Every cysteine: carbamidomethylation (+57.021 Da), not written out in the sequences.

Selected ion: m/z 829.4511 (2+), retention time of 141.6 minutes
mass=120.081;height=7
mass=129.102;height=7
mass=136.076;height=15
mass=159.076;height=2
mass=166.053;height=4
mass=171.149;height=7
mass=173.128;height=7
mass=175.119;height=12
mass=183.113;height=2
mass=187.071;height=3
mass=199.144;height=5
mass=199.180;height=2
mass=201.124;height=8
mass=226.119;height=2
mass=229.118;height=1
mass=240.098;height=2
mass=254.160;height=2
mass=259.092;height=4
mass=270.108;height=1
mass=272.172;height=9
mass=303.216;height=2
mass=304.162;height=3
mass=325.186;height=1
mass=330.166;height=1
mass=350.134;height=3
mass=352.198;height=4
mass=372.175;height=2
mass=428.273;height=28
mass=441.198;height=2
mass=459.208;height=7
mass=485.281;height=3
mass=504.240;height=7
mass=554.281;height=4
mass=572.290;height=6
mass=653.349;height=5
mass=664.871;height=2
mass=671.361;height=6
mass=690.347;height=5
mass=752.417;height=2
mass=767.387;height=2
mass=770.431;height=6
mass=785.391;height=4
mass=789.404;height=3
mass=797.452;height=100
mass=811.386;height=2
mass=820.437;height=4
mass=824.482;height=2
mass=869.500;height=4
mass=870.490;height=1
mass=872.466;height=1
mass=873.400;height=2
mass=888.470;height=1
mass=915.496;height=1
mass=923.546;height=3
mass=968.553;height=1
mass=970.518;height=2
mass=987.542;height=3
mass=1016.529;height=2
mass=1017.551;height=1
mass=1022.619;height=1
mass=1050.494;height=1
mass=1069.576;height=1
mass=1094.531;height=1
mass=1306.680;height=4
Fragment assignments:
y1 +R: 175.12
y2 +P: 272.17
y3 +R: 428.27
y6 +VM(ox)D: 789.40
y7 +V: 888.47
y8 +V: 987.54
y11(2+) +ELV: 664.87
b2 +SI: 201.12
b3 +E: 330.17
b4 +E: 459.21
b5 +L: 572.29
b6 +V: 671.36
b7 +V: 770.43
b8 +V: 869.50
y2-H2O: 254.16
y8-CH4SO: 923.55
y8-NH3: 970.52
y9-NH3: 1069.58
b2-H2O: 183.11
b4-H2O: 441.20
b5-H2O: 554.28
b6-H2O: 653.35
b7-H2O: 752.42
a2: 173.13
prec-CH4SO(2+): 797.45
prec-H2O(2+): 820.44
int(IEE): 372.18
Proposed sequence: SIEELVVVVM(ox)DRPR - 0.99
Elemental formula: C71H124N20O23S | Theoretical neutral mass: 1656.8869 Da | Error: +0.5 ppm | Bonds covered: 10 of 13 | Observed mass: 1656.888 Da

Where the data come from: Sample conditions: organism: cyanobacterial consortium (Candidatus Phormidium alkaliphilum with heterotrophic bacteria); material: cell pellet; treatment: 13C-bicarbonate (2% 13C); setting: stirred photobioreactor, 16:8 h light:dark. Proteolysis: trypsin. MS instrument: Q Exactive | fragmentation: HCD.